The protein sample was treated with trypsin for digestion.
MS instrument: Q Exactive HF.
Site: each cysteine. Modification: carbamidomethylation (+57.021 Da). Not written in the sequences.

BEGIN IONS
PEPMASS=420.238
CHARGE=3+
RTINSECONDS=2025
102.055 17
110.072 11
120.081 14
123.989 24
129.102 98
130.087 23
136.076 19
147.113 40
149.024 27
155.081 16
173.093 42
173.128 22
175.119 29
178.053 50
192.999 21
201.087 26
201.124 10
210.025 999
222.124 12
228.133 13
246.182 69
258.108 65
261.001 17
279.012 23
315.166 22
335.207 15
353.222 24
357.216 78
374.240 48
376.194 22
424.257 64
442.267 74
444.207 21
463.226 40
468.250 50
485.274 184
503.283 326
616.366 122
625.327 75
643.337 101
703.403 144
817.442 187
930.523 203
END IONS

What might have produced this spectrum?
AEKLNSLEQVK (0.99)

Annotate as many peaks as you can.
y4 = 503.283 | y8 = 930.523 | y7 = 817.442 | y4-H2O = 485.274 | y6 = 703.403 | y5 = 616.366 | b6 = 643.337 | y1-H2O = 129.102 | y3-NH3 = 357.216 | b6-H2O = 625.327 | b4 = 442.267 | y2 = 246.182 | internal EQ = 258.108 | b4-H2O = 424.257 | y3 = 374.240 | a2 = 173.093 | y1 = 147.113 | b2 = 201.087 | y1-NH3 = 130.087 | internal LNS = 315.166 | internal SL-CO = 173.128 | internal NSLE = 444.207 | immonium E = 102.055 | internal LN = 228.133 | internal SL = 201.124